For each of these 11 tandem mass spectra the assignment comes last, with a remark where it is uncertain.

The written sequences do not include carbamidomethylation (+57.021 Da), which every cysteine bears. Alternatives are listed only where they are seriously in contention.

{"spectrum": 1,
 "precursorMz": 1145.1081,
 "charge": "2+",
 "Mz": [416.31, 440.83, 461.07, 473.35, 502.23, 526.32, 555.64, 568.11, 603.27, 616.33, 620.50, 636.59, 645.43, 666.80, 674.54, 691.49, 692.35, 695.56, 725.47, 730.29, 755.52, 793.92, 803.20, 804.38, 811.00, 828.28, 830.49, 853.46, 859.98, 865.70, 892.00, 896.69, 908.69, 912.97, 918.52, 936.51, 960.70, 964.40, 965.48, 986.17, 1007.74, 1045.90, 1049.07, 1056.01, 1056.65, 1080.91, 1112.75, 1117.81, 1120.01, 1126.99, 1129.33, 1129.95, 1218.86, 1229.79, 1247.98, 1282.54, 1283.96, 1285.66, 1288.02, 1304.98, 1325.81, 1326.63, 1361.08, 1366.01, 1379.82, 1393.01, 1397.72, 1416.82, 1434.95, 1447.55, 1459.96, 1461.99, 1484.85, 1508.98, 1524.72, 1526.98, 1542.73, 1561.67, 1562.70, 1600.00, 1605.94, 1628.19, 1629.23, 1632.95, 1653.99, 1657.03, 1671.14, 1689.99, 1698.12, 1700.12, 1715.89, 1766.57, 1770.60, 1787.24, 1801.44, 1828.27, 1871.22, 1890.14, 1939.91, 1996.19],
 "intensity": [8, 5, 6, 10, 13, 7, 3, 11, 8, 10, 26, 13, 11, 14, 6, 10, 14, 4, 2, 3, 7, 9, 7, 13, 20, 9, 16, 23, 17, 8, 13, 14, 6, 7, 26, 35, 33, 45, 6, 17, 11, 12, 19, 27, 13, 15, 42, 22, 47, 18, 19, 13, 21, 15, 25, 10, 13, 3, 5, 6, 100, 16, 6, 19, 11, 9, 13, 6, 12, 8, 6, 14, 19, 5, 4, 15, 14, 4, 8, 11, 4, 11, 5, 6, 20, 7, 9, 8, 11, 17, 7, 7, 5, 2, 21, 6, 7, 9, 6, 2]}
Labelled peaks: 502.23 is y4 | 616.33 is y5 | 636.59 is b6 | 830.49 is y7 | 892.00 is y17 2+ | 936.51 is a10 | 964.40 is b10 | 965.48 is b10 isotope | 1325.81 is y12 | 1326.63 is y12 isotope | 1459.96 is b15 | 1542.73 is b16-H2O | 1653.99 is y16 | 1657.03 is b17-NH3
Hits:
- [+26.0157]-VLNGPEGDGVPEAVVTLNNQIK (toss-up)

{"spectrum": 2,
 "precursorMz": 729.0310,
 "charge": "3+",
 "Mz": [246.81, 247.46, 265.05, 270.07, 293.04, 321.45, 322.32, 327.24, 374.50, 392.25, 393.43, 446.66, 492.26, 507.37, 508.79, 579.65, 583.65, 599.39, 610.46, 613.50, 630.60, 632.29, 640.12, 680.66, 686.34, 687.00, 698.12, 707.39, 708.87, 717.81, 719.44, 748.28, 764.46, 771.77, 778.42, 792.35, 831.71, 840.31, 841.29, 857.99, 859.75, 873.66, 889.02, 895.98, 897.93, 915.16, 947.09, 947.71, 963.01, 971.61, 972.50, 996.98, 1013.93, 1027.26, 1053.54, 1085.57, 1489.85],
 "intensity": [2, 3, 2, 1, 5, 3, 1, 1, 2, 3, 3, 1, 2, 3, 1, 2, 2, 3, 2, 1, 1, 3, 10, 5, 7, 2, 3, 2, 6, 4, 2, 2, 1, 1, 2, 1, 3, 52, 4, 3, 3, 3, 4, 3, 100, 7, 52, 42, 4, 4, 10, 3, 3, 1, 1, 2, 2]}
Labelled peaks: 293.04 is b2 | 392.25 is b3 | 507.37 is b4 | 640.12 is y10 2+ | 686.34 is y17 3+ | 778.42 is b13 2+ | 792.35 is b7 | 840.31 is y14 2+ | 897.93 is y15 2+ | 947.09 is y16 2+ | 996.98 is b17-H2O 2+
Hits:
- [+42.0106]-SYVDPSTDERLSYTQLLR (long shot)

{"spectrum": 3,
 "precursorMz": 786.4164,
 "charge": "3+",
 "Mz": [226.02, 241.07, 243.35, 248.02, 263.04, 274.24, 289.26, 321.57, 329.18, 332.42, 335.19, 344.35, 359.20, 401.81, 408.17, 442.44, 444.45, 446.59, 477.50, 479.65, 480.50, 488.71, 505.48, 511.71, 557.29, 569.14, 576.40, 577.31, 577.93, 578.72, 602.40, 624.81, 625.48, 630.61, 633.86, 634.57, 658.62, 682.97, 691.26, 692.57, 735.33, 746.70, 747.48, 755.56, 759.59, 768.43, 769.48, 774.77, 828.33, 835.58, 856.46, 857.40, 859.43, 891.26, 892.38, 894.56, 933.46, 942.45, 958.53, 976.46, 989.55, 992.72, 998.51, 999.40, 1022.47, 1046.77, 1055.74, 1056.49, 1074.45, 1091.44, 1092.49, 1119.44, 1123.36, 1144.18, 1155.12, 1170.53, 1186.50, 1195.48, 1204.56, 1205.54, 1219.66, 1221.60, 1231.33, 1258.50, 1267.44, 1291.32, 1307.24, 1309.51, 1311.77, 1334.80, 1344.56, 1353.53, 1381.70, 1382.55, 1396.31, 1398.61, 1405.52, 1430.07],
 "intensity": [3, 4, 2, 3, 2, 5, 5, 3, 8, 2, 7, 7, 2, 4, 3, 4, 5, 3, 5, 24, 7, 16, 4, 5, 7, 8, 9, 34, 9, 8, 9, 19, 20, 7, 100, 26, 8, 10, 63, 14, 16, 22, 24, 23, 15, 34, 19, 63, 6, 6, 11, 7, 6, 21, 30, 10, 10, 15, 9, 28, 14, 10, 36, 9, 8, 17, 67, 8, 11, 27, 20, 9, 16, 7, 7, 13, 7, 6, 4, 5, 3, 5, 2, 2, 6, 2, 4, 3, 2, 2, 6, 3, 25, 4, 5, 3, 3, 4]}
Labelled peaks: 248.02 is y2 | 329.18 is b3 | 408.17 is b4-H2O | 488.71 is y8 2+ | 576.40 is y5 | 577.31 is b11 2+ | 624.81 is b12-H2O 2+ | 633.86 is b12 2+ | 691.26 is b13 2+ | 759.59 is y13 2+ | 856.46 is y15-H2O 2+ | 891.26 is b16 2+ | 942.45 is b17 2+ | 958.53 is y8-H2O | 976.46 is y8 | 989.55 is b18-H2O 2+ | 998.51 is b18 2+ | 1022.47 is b10-H2O | 1055.74 is b19 2+ | 1074.45 is y9-NH3 | 1091.44 is y9 | 1092.49 is y9 isotope | 1119.44 is b20 2+ | 1204.56 is y10 | 1381.70 is b13 | 1382.55 is b13 isotope
Hits:
- ATRPSDDPLSLLDPLW[+3.9949]TLNKT (very likely)
Bond coverage: 10 of 20 | From protein: Tyrosine-protein phosphatase non-receptor type 23 (PTPN23, Q9H3S7) | Residues: 1616-1636 | Order not shown by the fragments: A1-R3, P4-P8, L9-L11, P14-W16

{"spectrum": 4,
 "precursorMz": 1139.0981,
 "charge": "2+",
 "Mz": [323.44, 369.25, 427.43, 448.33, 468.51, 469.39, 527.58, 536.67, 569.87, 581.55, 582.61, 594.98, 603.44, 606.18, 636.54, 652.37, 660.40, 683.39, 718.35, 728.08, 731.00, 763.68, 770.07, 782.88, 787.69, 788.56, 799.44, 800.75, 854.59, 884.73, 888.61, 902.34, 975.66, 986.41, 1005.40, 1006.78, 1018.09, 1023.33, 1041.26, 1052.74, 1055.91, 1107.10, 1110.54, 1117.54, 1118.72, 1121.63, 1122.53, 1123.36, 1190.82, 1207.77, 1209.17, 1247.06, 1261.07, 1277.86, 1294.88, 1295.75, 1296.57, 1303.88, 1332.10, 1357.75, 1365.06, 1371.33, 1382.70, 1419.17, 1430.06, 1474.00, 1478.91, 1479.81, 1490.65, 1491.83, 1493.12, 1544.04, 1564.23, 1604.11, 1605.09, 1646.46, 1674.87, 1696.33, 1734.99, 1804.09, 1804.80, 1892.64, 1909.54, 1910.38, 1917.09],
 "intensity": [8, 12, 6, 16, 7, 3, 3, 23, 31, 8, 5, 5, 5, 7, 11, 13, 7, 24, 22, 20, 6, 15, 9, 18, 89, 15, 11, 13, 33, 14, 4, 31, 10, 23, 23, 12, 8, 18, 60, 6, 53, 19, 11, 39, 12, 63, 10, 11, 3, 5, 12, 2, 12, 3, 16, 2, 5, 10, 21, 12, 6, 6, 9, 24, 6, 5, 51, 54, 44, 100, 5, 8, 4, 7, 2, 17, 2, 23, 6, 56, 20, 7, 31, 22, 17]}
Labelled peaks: 369.25 is b3 | 468.51 is b4 | 469.39 is b4 isotope | 581.55 is b5 | 603.44 is y5 | 652.37 is b6 | 731.00 is y14-H2O 2+ | 787.69 is y7 | 788.56 is y7 isotope | 799.44 is b7 | 884.73 is y8-H2O | 1052.74 is b10-H2O | 1190.82 is y11-NH3 | 1207.77 is y11 | 1277.86 is y12-NH3 | 1294.88 is y12 | 1295.75 is y12 isotope | 1357.75 is b13-H2O | 1474.00 is b14-NH3 | 1478.91 is y14 | 1479.81 is y14 isotope | 1490.65 is b14 | 1604.11 is b15 | 1605.09 is b15 isotope | 1674.87 is b16 | 1804.09 is b17 | 1917.09 is b18
Hits:
- [+26.0157]-RADVLAFPSSGFTDLAEIVSR (likely)

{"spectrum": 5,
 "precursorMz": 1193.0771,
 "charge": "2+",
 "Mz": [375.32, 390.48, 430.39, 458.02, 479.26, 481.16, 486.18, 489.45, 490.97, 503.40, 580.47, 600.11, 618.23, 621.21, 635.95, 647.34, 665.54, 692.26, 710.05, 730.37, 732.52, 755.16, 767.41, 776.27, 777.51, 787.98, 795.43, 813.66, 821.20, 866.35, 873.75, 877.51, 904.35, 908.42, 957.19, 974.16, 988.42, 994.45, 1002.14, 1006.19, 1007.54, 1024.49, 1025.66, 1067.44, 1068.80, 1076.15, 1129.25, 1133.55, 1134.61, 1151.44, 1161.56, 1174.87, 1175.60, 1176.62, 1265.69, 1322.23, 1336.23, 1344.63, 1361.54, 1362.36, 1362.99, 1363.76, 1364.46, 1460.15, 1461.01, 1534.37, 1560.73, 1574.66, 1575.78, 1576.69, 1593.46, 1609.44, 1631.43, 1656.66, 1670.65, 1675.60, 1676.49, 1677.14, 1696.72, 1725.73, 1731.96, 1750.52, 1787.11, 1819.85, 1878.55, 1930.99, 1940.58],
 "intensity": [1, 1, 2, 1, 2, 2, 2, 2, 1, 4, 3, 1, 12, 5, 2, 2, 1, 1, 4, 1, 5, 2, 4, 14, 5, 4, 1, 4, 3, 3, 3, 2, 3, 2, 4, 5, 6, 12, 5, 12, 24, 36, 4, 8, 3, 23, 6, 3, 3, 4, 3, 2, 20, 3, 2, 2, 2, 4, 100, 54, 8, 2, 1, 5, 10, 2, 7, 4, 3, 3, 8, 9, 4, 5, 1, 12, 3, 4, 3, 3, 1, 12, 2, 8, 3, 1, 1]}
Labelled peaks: 503.40 is y4 | 618.23 is y5 | 710.05 is b6 | 776.27 is y7 | 787.98 is y14 2+ | 974.16 is y17 2+ | 1006.19 is b9-H2O | 1007.54 is b9-NH3 | 1024.49 is b9 | 1025.66 is b9 isotope | 1067.44 is y19-H2O 2+ or y19-NH3 2+ | 1076.15 is y19 2+ | 1133.55 is y10-H2O | 1151.44 is y10 | 1344.63 is y12-NH3 | 1361.54 is y12 | 1362.36 is y12 isotope | 1574.66 is y14 | 1575.78 is y14 isotope | 1609.44 is b14 | 1675.60 is y15 | 1676.49 is y15 isotope | 1696.72 is b15 | 1750.52 is b16-NH3
Hits:
- YAFGQE[+14.0157]TNVPLNNFSADQVTR (very likely)
Bond coverage: 10 of 20 | From protein: NADH dehydrogenase [ubiquinone] 1 alpha subcomplex subunit 2 (NDUFA2, O43678) | Residues: 69-89 | Order not shown by the fragments: Y1-A2, F3-G4, Q5-E6, N8-V9, P10-L11, N12-F14, Q18-R21

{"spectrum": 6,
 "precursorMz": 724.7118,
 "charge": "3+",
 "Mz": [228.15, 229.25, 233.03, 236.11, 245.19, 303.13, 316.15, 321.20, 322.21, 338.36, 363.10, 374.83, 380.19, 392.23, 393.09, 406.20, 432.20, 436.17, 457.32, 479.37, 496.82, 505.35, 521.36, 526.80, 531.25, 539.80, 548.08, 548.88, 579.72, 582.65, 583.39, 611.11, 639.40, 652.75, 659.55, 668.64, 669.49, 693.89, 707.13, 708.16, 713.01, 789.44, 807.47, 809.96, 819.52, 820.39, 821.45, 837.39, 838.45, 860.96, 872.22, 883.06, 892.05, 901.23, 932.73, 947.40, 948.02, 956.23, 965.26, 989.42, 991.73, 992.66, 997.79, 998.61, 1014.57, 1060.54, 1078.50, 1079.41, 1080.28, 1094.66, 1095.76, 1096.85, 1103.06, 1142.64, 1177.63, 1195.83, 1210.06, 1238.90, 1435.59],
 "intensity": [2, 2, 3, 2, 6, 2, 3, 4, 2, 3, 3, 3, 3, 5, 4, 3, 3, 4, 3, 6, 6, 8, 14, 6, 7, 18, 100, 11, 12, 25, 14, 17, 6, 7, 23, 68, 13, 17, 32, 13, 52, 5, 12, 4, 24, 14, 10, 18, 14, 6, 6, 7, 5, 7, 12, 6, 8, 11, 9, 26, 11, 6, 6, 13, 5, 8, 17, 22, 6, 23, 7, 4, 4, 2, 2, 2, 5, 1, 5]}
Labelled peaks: 392.23 is b3 | 505.35 is b4 | 539.80 is b11 2+ | 548.08 is y10 2+ | 579.72 is b12-H2O 2+ or b12-NH3 2+ | 582.65 is y11-H2O 2+ or y11-NH3 2+ | 659.55 is y13-H2O 2+ | 668.64 is y13 2+ | 807.47 is b16 2+ | 819.52 is b8-H2O | 820.39 is b8-H2O isotope | 837.39 is b8 | 956.23 is b19-H2O 2+ | 965.26 is b19 2+ | 1060.54 is b11-H2O | 1078.50 is b11 | 1094.66 is y10 | 1095.76 is y10 isotope
Hits:
- [+26.0157]-IDHLSSSAPGSPPDLLESVPK (likely)

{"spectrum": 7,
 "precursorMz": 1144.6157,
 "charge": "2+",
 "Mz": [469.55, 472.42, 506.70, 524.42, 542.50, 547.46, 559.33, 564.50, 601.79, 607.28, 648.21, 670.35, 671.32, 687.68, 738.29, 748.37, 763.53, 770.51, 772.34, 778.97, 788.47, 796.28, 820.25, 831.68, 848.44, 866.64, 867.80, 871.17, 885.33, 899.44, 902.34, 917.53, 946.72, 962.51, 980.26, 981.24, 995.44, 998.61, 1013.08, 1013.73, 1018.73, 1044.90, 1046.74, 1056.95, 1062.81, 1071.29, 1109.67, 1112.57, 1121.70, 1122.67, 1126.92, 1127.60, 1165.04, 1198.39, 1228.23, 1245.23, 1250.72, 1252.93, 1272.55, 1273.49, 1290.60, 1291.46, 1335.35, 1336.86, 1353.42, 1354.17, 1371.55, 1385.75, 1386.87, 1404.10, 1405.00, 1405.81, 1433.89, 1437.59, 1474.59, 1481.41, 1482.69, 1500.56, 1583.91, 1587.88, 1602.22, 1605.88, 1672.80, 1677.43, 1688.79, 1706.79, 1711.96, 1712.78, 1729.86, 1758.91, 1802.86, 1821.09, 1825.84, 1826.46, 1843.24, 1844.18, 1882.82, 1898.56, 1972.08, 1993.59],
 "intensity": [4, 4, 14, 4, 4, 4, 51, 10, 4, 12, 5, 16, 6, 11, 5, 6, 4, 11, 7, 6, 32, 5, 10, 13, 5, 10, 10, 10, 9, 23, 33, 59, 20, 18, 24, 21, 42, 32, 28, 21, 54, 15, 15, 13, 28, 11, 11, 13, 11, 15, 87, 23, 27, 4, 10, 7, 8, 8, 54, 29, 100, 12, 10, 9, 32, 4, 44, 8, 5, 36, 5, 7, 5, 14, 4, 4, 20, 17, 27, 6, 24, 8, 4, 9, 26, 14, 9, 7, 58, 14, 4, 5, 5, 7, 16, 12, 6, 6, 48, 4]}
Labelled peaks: 469.55 is b4 | 559.33 is y5 | 564.50 is b5-H2O | 670.35 is y6-NH3 | 671.32 is y6-NH3 isotope | 770.51 is y7-H2O | 788.47 is y7 | 885.33 is b8 | 899.44 is y8-H2O | 917.53 is y8 | 998.61 is b9 | 1018.73 is y9 | 1109.67 is b10-H2O | 1127.60 is b10 | 1290.60 is y11 | 1291.46 is y11 isotope | 1371.55 is b12 | 1385.75 is y12-H2O | 1386.87 is y12-H2O isotope | 1404.10 is y12 | 1405.00 is y12 isotope | 1482.69 is b13-H2O | 1583.91 is b14-H2O | 1587.88 is y14-H2O | 1605.88 is y14 | 1688.79 is y15-H2O | 1706.79 is y15 | 1711.96 is b15-H2O | 1729.86 is b15 | 1802.86 is y16-NH3 | 1825.84 is b16-H2O | 1972.08 is b17
Hits:
- LLEIITTTIEE[+14.0157]TETQNQGIK (very likely)
Bond coverage: 11 of 19 | From protein: Epiplakin (EPPK1, P58107) | Residues: 1827-1846 | Order not shown by the fragments: L1-I4, T14-Q15, N16-Q17, G18-K20

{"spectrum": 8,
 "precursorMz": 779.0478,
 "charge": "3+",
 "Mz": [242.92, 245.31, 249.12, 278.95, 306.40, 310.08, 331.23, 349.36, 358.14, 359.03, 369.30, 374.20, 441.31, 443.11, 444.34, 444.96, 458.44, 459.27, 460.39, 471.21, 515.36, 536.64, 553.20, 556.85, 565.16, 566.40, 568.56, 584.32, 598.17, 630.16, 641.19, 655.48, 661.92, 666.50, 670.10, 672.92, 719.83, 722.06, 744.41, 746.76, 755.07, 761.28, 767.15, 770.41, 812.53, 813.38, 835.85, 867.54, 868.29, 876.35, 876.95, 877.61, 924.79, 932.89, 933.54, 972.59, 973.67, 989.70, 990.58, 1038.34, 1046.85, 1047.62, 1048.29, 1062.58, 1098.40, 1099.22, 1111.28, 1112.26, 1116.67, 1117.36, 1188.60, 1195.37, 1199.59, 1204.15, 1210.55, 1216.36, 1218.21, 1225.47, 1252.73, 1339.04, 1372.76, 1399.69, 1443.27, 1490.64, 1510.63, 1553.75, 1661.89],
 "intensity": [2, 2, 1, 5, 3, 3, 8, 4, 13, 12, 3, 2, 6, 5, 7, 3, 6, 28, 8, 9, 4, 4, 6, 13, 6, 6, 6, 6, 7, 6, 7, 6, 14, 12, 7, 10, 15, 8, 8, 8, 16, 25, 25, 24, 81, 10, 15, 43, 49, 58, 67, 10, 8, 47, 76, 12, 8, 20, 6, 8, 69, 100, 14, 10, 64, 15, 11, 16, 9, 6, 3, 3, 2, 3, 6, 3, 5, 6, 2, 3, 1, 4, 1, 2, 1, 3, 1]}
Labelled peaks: 310.08 is y2 | 358.14 is b3 | 471.21 is b4 | 553.20 is y4 | 566.40 is b5-H2O | 584.32 is b5 | 655.48 is y10 2+ | 666.50 is y5 | 719.83 is y11 2+ | 755.07 is y12 2+ | 812.53 is y13 2+ | 835.85 is b14 2+ | 867.54 is y14-H2O 2+ | 876.35 is y14 2+ | 932.89 is y15 2+ | 989.70 is y16 2+ | 1046.85 is y17 2+ | 1111.28 is y18 2+
Hits:
- LEDLLQDAQDEKE[+14.0157]QLNEYK (toss-up)
- LEDLLQDAQDE[+14.0157]KEQLNEYK (long shot)
- LEDLLQDAQDEK[+14.0157]EQLNEYK (long shot)
The peaks do not settle the modification site.
From protein: Plectin (PLEC, Q15149) | Residues: 897-915

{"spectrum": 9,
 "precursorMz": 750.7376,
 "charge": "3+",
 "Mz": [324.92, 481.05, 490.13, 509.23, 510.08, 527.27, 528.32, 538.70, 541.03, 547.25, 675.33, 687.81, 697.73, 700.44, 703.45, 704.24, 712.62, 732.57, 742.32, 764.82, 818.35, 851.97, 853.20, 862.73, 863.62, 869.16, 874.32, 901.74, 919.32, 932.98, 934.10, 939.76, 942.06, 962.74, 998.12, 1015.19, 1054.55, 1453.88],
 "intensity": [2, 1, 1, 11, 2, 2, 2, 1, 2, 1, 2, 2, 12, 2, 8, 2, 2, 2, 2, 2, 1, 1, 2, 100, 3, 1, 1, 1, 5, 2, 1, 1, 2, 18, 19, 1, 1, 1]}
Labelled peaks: 509.23 is b6-H2O | 510.08 is b6-H2O isotope | 527.27 is b6 | 697.73 is y22-H2O 3+ or y22-NH3 3+ | 703.45 is y22 3+ | 732.57 is y7-H2O | 862.73 is y18 2+ | 919.32 is y19 2+ | 962.74 is y20 2+ | 998.12 is y21 2+
Hits:
- AAIASIPVGSFE[+14.0157]AGASGRPGPAPR (long shot)

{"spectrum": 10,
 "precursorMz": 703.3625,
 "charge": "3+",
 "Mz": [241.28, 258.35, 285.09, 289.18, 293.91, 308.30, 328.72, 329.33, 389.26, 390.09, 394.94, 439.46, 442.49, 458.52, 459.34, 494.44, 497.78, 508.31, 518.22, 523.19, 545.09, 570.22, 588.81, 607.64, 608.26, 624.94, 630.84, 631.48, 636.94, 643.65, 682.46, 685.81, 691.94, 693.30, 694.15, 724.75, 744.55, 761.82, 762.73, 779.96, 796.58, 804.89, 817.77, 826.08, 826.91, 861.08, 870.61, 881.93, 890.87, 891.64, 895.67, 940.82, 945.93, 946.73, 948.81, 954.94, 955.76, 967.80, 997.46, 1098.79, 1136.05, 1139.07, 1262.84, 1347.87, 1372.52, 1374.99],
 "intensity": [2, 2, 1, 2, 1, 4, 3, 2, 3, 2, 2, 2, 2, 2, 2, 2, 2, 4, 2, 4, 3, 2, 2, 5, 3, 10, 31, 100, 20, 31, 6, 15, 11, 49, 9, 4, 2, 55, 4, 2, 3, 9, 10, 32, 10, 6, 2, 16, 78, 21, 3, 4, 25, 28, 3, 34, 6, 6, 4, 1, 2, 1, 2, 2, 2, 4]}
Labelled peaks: 389.26 is y3 | 518.22 is y4 | 630.84 is y16-H2O 3+ | 636.94 is y16 3+ | 643.65 is y11 2+ | 693.30 is y12 2+ | 761.82 is y13 2+ | 826.08 is y14 2+ | 881.93 is y15-NH3 2+ or y15-H2O 2+ | 890.87 is y15 2+ | 945.93 is y16-NH3 2+ or y16-H2O 2+ | 954.94 is y16 2+ | 967.80 is b17 2+
Hits:
- SLQEEHVAVAQLREEAE[+14.0157]R (likely)
- SLQEEHVAVAQLREE[+14.0157]AER (long shot)
The peaks do not settle the modification site.
From protein: Plectin (PLEC, Q15149) | Residues: 1732-1749

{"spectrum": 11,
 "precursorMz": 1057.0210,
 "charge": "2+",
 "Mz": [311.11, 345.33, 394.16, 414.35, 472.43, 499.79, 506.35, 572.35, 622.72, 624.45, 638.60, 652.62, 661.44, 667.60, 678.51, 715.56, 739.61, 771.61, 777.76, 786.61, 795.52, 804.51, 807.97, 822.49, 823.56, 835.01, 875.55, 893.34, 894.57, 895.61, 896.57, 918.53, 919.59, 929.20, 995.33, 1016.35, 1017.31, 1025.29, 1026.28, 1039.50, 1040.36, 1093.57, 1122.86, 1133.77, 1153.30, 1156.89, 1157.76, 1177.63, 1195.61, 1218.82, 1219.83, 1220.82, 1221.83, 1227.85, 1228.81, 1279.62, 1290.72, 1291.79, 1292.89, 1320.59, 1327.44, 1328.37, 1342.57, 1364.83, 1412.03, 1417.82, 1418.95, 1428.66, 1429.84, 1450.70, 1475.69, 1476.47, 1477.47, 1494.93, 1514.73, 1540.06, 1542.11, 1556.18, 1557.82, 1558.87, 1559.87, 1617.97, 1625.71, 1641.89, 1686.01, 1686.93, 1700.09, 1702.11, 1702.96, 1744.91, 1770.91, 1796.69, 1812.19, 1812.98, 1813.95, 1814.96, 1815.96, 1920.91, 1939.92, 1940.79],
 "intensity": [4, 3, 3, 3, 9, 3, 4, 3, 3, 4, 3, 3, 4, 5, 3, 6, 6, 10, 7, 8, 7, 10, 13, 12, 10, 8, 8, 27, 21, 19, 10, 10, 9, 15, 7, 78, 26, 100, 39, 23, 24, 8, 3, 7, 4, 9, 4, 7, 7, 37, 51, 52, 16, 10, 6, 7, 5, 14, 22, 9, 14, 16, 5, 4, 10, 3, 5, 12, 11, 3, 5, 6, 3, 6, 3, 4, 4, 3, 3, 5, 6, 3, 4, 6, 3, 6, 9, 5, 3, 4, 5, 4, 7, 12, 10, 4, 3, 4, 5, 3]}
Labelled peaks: 311.11 is b3-H2O | 472.43 is y4 | 667.60 is b6-H2O | 771.61 is y7 | 804.51 is b7-H2O | 822.49 is b7 | 875.55 is b8-H2O | 893.34 is b8 or y16 2+ | 918.53 is y8 | 1133.77 is y10 | 1177.63 is b11-H2O | 1195.61 is b11 | 1220.82 is y11 | 1221.83 is y11 isotope | 1291.79 is y12 | 1342.57 is b12 | 1428.66 is y13 | 1429.84 is y13 isotope | 1557.82 is y14 | 1641.89 is b15 | 1686.01 is y15 | 1920.91 is b18-H2O
Hits:
- [+42.0106]-SQAVQEHASTNM[+15.9949]GLEAIIR (likely)

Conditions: Sample origin: Homo sapiens. CHAPS lysis, anti-NRBP1/2 or IgG immunoprecipitation on Protein G Dynabeads, 4–12% Bis-Tris gel, in-gel trypsin digestion; nanoLC C18 on LTQ Orbitrap XL (TOP5) or Orbitrap Elite (TOP25), data-dependent acquisition. Digestion protease: trypsin. The fragment scans are low resolution (about ±0.5 m/z).